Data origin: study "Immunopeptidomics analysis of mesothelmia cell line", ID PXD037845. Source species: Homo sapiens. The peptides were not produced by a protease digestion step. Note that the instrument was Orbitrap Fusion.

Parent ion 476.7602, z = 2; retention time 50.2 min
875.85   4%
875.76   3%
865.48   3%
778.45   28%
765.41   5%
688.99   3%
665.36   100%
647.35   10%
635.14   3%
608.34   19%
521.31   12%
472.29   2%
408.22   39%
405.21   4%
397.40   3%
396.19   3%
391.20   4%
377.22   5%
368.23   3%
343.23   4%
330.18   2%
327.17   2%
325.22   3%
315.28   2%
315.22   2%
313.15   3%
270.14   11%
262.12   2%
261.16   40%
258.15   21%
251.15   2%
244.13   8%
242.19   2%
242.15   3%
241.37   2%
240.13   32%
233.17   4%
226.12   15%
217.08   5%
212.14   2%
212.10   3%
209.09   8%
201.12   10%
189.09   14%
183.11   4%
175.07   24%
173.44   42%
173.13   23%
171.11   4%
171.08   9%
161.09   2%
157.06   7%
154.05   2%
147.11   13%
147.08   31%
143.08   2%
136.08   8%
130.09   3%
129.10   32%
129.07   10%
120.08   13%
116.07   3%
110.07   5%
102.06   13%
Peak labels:
* 147.11 = y1 +K
* 261.16 = y2 +N
* 408.22 = y3 +F
* 521.31 = y4 +L
* 608.34 = y5 +S
* 665.36 = y6 +G
* 778.45 = y7 +L
* 865.48 = y8 +S
* 175.07 = b2 +SS
* 129.10 = y1-18
* 130.09 = y1-17
* 244.13 = y2-17
* 391.20 = y3-17
* 647.35 = y6-18
* 157.06 = b2-18
* 270.14 = b3-18
* 327.17 = b4-18
* 147.08 = a2
* 171.11 = int LG
* 173.13 = int SL-28
* 183.11 = int SL-18
* 201.12 = int SL
* 240.13 = int SLG-18
* 258.15 = int SLG
* 262.12 = int FN
* 405.21 = int GSLF
* 120.08 = Imm-F
Candidate: SSLGSLFNK (confidence 99%)
Modified residues: none
Formula: C42H69N11O14
Monoisotopic mass: 951.5025 Da
Error: +3.5 ppm
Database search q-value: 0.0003